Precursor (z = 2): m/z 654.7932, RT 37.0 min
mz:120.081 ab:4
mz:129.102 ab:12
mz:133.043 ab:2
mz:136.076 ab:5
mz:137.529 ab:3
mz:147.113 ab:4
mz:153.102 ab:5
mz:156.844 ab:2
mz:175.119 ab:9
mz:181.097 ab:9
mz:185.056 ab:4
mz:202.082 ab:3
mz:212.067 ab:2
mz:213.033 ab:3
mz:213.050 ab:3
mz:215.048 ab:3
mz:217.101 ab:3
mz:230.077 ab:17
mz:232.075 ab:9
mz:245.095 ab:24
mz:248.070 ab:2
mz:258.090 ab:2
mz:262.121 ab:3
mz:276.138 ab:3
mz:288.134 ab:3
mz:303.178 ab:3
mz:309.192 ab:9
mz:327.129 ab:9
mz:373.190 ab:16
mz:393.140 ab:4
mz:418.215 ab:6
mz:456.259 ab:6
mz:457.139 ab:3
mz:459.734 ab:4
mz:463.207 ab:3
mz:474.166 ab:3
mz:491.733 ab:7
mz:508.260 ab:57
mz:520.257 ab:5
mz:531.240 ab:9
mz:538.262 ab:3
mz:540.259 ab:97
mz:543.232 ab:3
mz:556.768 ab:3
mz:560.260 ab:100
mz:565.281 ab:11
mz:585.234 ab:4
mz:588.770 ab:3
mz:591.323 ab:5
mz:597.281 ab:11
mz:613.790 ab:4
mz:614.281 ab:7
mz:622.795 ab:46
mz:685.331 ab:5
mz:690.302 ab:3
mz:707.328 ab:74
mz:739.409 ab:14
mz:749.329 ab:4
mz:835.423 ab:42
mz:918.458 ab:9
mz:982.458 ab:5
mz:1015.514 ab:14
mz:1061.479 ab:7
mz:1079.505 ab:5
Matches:
1. DNPM[Oxidation]KFPC[Carbamidomethyl]QR (99%)
PTMs: oxidation on M4 and carbamidomethylation on C8
Molecular formula: C54H85N17O17S2
Theoretical neutral mass: 1307.5751 Da
Precursor mass error: -2.5 ppm
Share of listed intensity explained: 82%
Bonds covered: 9 of 9
From protein: Complement C3 (C3, Q2UVX4)
Residues: 698-707
Taxon: Bos taurus
Precursor neutral mass: 1307.572 Da
What each peak is:
mz:120.081 ab:4 <imm. F>
mz:129.102 ab:12 <?>
mz:133.043 ab:2 <imm. C(cam)>
mz:136.076 ab:5 <?>
mz:137.529 ab:3 <?>
mz:147.113 ab:4 <?>
mz:153.102 ab:5 <?>
mz:156.844 ab:2 <?>
mz:175.119 ab:9 <y1>
mz:181.097 ab:9 <?>
mz:185.056 ab:4 <?>
mz:202.082 ab:3 <a2>
mz:212.067 ab:2 <b2-H2O>
mz:213.033 ab:3 <?>
mz:213.050 ab:3 <b2-NH3>
mz:215.048 ab:3 <?>
mz:217.101 ab:3 <internal-PM[Oxidation]-CO>
mz:230.077 ab:17 <b2>
mz:232.075 ab:9 <?>
mz:245.095 ab:24 <internal-PM[Oxidation]>
mz:248.070 ab:2 <?>
mz:258.090 ab:2 <internal-PC[Carbamidomethyl]>
mz:262.121 ab:3 <?>
mz:276.138 ab:3 <internal-M[Oxidation]K>
mz:288.134 ab:3 <?>
mz:303.178 ab:3 <y2>
mz:309.192 ab:9 <?>
mz:327.129 ab:9 <b3>
mz:373.190 ab:16 <internal-PM[Oxidation]K>
mz:393.140 ab:4 <?>
mz:418.215 ab:6 <y6++>
mz:456.259 ab:6 <?>
mz:457.139 ab:3 <b4-NH3>
mz:459.734 ab:4 <y7-CH4SO++>
mz:463.207 ab:3 <y3>
mz:474.166 ab:3 <b4>
mz:491.733 ab:7 <y7++>
mz:508.260 ab:57 <y8-CH4SO++>
mz:520.257 ab:5 <internal-PM[Oxidation]KF>
mz:531.240 ab:9 <?>
mz:538.262 ab:3 <b5-CH4SO>
mz:540.259 ab:97 <y8++>
mz:543.232 ab:3 <y4-NH3>
mz:556.768 ab:3 <?>
mz:560.260 ab:100 <y4>
mz:565.281 ab:11 <y9-CH4SO++>
mz:585.234 ab:4 <b5-NH3>
mz:588.770 ab:3 <y9-NH3++>
mz:591.323 ab:5 <?>
mz:597.281 ab:11 <y9++>
mz:613.790 ab:4 <?>
mz:614.281 ab:7 <?>
mz:622.795 ab:46 <p-CH4SO++>
mz:685.331 ab:5 <b6-CH4SO>
mz:690.302 ab:3 <y5-NH3>
mz:707.328 ab:74 <y5>
mz:739.409 ab:14 <?>
mz:749.329 ab:4 <b6>
mz:835.423 ab:42 <y6>
mz:918.458 ab:9 <y7-CH4SO>
mz:982.458 ab:5 <y7>
mz:1015.514 ab:14 <y8-CH4SO>
mz:1061.479 ab:7 <?>
mz:1079.505 ab:5 <y8>

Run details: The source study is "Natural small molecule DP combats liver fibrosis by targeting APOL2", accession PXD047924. Sample: Homo sapiens. Sample details: strain: LX-2; material: hepatic stellate cells (live-cell labeling); comparison: 20 µM DP-PT probe versus 20 µM DP-PT probe plus 100 µM DP. Proteolytic enzyme: trypsin. How were the spectra acquired? On Q Exactive, using HCD.